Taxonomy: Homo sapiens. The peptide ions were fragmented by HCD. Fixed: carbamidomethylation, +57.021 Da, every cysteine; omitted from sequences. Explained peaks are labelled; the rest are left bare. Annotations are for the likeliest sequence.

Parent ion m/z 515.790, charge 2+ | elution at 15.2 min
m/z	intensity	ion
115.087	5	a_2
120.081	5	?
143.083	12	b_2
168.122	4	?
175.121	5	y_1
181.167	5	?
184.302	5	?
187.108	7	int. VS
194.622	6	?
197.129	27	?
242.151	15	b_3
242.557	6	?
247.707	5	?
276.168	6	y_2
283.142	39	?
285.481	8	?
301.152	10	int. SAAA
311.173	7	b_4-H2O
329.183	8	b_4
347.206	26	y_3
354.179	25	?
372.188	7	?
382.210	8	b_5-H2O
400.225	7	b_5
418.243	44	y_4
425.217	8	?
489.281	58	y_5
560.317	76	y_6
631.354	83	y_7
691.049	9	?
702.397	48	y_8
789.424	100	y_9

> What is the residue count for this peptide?
12 residues in total.

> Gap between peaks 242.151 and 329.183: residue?
gap=87.032; residue=serine (S); residue mass=87.032

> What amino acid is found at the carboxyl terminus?
Arginine (R)

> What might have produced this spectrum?
AAVSAAAAAATR
Certainty: 99%

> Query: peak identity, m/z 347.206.
At m/z 347.206: y_3, corresponding to the last 3 residues (ATR), charge 1+.

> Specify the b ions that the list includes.
b2, b3, b4 and b5.

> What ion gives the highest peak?
Peak at m/z 789.424, assigned y_9: the last 9 residues (SAAAAAATR), charge 1+.

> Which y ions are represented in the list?
y1, y2, y3, y4, y5, y6, y7, y8 and y9.